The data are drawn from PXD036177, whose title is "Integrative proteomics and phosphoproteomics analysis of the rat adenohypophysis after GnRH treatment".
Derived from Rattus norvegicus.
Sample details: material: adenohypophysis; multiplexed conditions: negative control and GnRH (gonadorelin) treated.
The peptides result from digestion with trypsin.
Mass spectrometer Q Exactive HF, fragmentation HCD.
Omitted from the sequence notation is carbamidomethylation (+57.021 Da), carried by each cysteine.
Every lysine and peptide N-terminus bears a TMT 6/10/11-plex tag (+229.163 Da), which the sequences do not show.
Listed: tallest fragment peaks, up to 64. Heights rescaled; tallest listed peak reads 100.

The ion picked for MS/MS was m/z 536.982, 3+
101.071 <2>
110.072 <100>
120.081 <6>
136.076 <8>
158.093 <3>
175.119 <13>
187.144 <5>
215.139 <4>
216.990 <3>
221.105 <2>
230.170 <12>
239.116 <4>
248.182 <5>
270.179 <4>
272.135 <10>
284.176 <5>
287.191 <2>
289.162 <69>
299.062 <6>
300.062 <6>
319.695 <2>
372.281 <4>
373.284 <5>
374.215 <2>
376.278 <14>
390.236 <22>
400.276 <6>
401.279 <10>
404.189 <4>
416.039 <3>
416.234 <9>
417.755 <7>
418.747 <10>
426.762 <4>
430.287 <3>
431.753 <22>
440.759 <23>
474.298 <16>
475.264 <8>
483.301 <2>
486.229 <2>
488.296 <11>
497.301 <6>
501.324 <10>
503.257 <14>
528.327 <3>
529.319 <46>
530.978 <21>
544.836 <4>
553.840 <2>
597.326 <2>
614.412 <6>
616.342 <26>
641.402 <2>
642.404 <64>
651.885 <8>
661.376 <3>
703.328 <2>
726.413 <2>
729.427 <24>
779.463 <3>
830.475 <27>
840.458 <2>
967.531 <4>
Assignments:
  110.07 imm H
  158.09 y1-17
  175.12 y1
  187.14 internal TL-28
  215.14 internal TL
  221.11 internal HT-18
  230.17 cleaved tag
  239.12 internal HT
  272.14 y2-17
  289.16 y2
  390.24 b5^2
  404.19 y3
  416.23 b2
  431.75 b6-18^2
  440.76 b6^2
  475.26 y8-18^2
  486.23 y4-17
  488.30 b7-18^2
  497.30 b7^2
  501.32 a3
  503.26 y4
  529.32 b3
  530.98 precursor-18^3
  544.84 b8-18^2
  553.84 b8^2
  614.41 a4
  616.34 y5
  642.40 b4
  651.89 b10-18^2
  729.43 y6
  779.46 b5
  830.48 y7
  967.53 y8
Possible identities:
#1 EGIIHTLIVDNR - 98%
Modified residues: only the fixed ones
Calculated monoisotopic mass: 1607.9198 Da
Explained intensity: 79%
Measured neutral mass: 1607.924 Da